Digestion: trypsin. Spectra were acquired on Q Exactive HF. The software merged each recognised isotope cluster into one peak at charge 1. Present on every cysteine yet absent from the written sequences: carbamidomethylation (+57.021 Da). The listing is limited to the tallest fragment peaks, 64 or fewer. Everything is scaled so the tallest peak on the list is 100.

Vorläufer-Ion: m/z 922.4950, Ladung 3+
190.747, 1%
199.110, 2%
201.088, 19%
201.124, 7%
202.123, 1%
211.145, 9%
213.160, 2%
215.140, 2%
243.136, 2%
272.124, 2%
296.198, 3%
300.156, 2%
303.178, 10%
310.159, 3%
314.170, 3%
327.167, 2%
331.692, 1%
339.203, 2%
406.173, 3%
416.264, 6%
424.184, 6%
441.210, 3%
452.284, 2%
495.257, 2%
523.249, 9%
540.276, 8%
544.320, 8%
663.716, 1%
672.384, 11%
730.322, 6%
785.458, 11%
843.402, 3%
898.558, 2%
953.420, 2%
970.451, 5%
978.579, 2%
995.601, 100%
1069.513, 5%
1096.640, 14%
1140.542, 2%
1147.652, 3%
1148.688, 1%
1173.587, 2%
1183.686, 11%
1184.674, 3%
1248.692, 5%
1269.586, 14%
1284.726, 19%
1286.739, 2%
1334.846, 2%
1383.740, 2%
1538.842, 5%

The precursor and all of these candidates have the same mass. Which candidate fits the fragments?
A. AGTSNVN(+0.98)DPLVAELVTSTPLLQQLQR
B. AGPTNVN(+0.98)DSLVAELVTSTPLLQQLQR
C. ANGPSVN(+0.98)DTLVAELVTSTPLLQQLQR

Candidate B. Count the b and y ions that match: 14 for A, 17 for B and 14 for C.

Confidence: fairly high, 90%
Annotation:
- 201.088: int AE
- 201.124: int SL
- 211.145: int PL
- 213.160: int LV
- 215.140: int EL-CO
- 243.136: int EL
- 300.156: int VAE
- 303.178: y2
- 314.170: int AEL
- 327.167: b4
- 416.264: y3
- 424.184: b5-NH3
- 441.210: b5
- 452.284: int PLLQ
- 523.249: b6-NH3
- 540.276: b6
- 544.320: y4
- 672.384: y5
- 785.458: y6
- 898.558: y7
- 953.420: b10-NH3
- 970.451: b10
- 978.579: y8-NH3
- 995.601: y8
- 1069.513: b11
- 1096.640: y9
- 1140.542: b12
- 1183.686: y10
- 1269.586: b13
- 1284.726: y11